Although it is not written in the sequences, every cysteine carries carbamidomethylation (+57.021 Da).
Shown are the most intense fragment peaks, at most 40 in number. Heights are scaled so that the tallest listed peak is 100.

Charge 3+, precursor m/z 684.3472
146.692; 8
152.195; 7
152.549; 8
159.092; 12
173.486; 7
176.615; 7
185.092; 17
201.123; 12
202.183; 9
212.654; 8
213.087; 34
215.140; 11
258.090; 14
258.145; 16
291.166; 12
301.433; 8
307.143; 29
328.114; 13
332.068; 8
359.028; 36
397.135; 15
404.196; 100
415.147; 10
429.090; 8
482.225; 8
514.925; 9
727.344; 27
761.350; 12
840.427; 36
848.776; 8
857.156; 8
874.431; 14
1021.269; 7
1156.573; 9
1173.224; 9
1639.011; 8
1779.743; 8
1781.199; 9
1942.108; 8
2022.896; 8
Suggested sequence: SGIMVM(+15.99)LSQLTLDELPCK
Confidence in the match: 60%
Close rivals: SGIM(+15.99)VMLSQLTLDELPCK (30%)
Neutral mass: 2050.020 Da
Fragment ions for the first candidate: 258.145 b3, 307.143 y2, 404.196 y3, 761.350 y6, 874.431 y7

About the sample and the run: The enzyme used for digestion was trypsin. The mass spectrometer was Q Exactive.